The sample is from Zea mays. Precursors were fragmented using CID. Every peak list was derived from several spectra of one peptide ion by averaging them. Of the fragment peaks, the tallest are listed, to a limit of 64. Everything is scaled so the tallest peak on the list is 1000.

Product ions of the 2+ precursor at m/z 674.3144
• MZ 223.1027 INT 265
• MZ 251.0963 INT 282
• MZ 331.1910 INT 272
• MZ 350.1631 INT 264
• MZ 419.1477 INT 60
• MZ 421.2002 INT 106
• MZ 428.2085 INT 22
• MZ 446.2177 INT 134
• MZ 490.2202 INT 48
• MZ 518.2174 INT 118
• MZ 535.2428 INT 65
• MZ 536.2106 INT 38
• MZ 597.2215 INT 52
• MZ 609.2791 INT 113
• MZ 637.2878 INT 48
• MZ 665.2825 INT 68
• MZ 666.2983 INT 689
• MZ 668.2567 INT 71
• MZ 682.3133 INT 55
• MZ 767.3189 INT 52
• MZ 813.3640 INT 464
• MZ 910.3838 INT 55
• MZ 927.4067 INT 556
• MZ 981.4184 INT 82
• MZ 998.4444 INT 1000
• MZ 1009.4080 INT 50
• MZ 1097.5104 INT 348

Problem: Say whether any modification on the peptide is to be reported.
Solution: Nope.

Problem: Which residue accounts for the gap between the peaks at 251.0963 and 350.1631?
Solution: Measured gap 99.0668 versus residue mass 99.0684: a match to valine (V).

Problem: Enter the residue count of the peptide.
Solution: Residues: 12.

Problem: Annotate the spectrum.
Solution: a2 = 223.1027, b2 = 251.0963, y3 = 331.1910, b3 = 350.1631, b4 = 421.2002, y4-18 = 428.2085, y4 = 446.2177, b5-17 = 518.2174, b5 = 535.2428, y5 = 609.2791, b6-17 = 665.2825, y6 = 666.2983, b6 = 682.3133, y7 = 813.3640, y8-17 = 910.3838, y8 = 927.4067, y9-17 = 981.4184, y9 = 998.4444, y10 = 1097.5104

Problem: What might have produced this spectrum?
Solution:
1) SYVANFGYDPSK [99%]

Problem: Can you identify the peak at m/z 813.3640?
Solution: That peak, m/z 813.3640, is y7: the last 7 residues (FGYDPSK), charge 1+.

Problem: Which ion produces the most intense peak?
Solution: m/z 998.4444 is labelled y9, which refers to the last 9 residues (ANFGYDPSK), charge 1+.